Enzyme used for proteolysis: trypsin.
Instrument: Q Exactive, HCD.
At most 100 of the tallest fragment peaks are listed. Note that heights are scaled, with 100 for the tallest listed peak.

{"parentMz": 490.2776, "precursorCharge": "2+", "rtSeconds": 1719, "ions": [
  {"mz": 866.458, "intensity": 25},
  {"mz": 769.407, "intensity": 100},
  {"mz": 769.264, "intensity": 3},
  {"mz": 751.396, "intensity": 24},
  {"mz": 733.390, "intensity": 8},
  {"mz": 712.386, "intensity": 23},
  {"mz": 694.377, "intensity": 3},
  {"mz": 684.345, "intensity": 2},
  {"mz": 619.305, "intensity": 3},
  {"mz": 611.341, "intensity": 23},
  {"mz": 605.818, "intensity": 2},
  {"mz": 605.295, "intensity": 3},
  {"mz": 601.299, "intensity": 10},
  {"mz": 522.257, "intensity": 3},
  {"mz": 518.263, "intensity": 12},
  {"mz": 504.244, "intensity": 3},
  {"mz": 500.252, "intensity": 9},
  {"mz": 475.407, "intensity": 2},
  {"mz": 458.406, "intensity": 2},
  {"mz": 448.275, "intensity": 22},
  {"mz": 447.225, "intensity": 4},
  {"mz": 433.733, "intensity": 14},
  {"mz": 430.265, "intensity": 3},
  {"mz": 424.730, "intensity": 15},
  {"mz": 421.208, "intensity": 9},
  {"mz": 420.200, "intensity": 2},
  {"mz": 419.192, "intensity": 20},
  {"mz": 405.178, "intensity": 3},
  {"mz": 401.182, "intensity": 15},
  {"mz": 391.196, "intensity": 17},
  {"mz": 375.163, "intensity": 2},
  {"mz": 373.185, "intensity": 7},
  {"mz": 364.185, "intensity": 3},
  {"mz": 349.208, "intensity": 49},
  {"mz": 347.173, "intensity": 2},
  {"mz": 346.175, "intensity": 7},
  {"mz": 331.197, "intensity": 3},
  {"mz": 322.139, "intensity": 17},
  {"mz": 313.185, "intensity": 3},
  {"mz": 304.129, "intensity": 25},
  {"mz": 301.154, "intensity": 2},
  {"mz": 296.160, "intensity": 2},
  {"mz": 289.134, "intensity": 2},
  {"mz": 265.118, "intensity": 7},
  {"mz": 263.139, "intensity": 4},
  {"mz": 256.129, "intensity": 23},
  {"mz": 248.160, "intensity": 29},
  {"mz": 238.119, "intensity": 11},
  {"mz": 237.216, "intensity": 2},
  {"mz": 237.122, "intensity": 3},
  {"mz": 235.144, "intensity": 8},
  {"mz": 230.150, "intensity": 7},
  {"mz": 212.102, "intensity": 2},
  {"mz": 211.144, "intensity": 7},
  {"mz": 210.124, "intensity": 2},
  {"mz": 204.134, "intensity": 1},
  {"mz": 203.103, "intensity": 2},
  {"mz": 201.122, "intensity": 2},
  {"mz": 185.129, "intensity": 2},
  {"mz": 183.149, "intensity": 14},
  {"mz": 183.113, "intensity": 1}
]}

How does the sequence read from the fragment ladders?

Precursor at m/z 490.2776 and 2+, hence neutral mass 978.541 Da.

y series, C-terminal end first, starting from the mass of water plus a proton (19.018):
y2 248.160: +229.142 = a gap (could be K + T, in either order)
y3 349.208: +101.048 = T
y4 448.275: +99.067 = V
y5 611.341: +163.066 = Y
y6 712.386: +101.045 = T
y7 769.407: +57.021 = G
y8 866.458: +97.051 = P
Taking the last y ion from MH+ leaves 113.09 = L/I

These steps get as far as LPGTYVT[229.142], leaving the gaps open. L stands for leucine or isoleucine, which have the same mass.

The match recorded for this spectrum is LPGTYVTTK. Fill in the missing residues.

TK weighs 229.143, for the gap of 229.142.
Total: 978.539 Da calculated, 978.541 Da from the precursor.

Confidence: secure
Fragment ions: 183.113 = internal-VT-H2O, 183.149 = a2, 201.122 = internal-VT, 203.103 = internal-TT, 211.144 = b2, 230.150 = y2-H2O, 235.144 = internal-YV-CO, 237.122 = internal-TY-CO, 238.119 = internal-PGT-H2O, 248.160 = y2, 256.129 = internal-PGT, 263.139 = internal-YV, 265.118 = internal-TY, 304.129 = internal-GTY-H2O, 322.139 = internal-GTY, 331.197 = y3-H2O, 346.175 = internal-TYV-H2O, 349.208 = y3, 364.185 = internal-TYV, 419.192 = internal-PGTY, 421.208 = internal-GTYV, 424.730 = y8-H2O++, 430.265 = y4-H2O, 433.733 = y8++, 448.275 = y4, 518.263 = internal-PGTYV, 611.341 = y5, 619.305 = internal-PGTYVT, 694.377 = y6-H2O, 712.386 = y6, 751.396 = y7-H2O, 769.407 = y7, 866.458 = y8